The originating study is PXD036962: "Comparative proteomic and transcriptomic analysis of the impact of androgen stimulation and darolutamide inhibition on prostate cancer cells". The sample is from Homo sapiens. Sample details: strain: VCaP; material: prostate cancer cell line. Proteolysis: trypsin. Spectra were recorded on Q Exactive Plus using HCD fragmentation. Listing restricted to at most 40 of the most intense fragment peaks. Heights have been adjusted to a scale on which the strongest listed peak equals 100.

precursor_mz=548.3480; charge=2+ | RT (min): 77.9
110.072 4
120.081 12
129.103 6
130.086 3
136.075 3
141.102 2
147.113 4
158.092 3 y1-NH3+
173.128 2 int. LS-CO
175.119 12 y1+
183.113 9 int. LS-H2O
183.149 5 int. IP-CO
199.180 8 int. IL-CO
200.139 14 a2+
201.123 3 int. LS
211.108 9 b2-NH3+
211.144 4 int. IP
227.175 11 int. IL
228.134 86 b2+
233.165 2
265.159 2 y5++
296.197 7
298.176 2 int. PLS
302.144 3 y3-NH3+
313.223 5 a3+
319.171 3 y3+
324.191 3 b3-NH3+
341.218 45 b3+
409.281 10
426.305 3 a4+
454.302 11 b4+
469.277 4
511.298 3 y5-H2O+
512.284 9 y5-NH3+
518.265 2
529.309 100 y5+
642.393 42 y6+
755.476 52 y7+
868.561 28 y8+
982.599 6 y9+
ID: INILIPLSGR
Confidence in the match: high
Mods: none
Formula: C50H90N14O13
Precursor error: +0.2 ppm
Intensity explained: 89%
Cleavages seen: 7 of 9
Source protein: Chondroitin sulfate synthase 1 (CHSY1, Q86X52)
Residues: 534-543
Protein's organism: Homo sapiens
Residues the ladder does not order: P6-L7, S8-G9